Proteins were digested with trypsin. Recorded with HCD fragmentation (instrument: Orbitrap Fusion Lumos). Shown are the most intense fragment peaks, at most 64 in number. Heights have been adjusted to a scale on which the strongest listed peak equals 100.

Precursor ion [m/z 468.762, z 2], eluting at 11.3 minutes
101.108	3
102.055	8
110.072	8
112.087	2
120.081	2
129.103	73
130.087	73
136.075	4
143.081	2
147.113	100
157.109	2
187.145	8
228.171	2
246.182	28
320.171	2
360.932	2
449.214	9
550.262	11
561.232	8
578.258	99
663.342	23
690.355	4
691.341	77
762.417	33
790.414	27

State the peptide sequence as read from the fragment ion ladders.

With a charge of 2+, the precursor at m/z 468.762 amounts to 935.509 Da as a neutral molecule.

We read the b series from the N-terminus, starting from a proton (1.007):
b2 320.171: +319.164 = a gap, perhaps R + Y
b3 449.214: +129.043 = E
b4 578.258: +129.044 = E
b5 691.341: +113.083 = L/I
b6 790.414: +99.073 = V
Final b -> MH+ less water: 128.09 = K

These singly charged ions give only part of the sequence: [319.164]EELVK. L stands for leucine or isoleucine, which have the same mass.

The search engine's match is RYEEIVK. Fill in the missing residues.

Gap 319.164 -> RY (319.164)
Its calculated mass is 935.508 Da, and the precursor gives 935.509.

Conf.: 0.99
Ions assigned: 147.113: y1, 578.258: b4, 691.341: b5, 130.087: y1-NH3, 129.103: y1-H2O, 762.417: a6, 246.182: y2, 790.414: b6, 663.342: a5, 550.262: a4, 449.214: b3, 102.055: imm(E), 561.232: b4-NH3, 136.075: imm(Y), 101.108: imm(K), 228.171: y2-H2O, 320.171: b2, 112.087: imm(R-NH3)